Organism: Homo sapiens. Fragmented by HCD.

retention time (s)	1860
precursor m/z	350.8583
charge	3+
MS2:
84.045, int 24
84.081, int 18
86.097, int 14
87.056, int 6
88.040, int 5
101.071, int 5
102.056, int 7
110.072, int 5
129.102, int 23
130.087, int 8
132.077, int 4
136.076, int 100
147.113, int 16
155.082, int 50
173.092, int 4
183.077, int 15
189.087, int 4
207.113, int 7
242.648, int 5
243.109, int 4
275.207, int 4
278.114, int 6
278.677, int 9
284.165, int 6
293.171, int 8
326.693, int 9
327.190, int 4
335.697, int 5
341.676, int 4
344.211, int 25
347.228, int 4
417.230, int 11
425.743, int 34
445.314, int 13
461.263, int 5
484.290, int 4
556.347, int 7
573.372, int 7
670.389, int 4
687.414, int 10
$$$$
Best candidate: EAYNQGLKK, 99%
Modifications: none
Calculated mass: 1049.5506 Da
Precursor error: +2.4 ppm
Matched intensity: 77%
Backbone bonds with an ion: 7 of 8
Species: Homo sapiens
Measured neutral mass: 1049.553 Da
Fragment matches:
mz,ion
147.113,y1
275.207,y2
445.314,y4
573.372,y5
687.414,y6
344.211,y6²⁺
425.743,y7²⁺
284.165,y7³⁺
461.263,y8²⁺
129.102,y1-H2O
130.087,y1-NH3
556.347,y5-NH3
278.677,y5-NH3²⁺
670.389,y6-NH3
335.697,y6-NH3²⁺
417.230,y7-NH3²⁺
183.077,b2-H2O
102.056,a1
173.092,a2
243.109,NQ internal
278.114,YN internal
84.045,immonium E-H2O
84.081,immonium K-NH3
86.097,immonium L/I
87.056,immonium N
101.071,immonium Q
136.076,immonium Y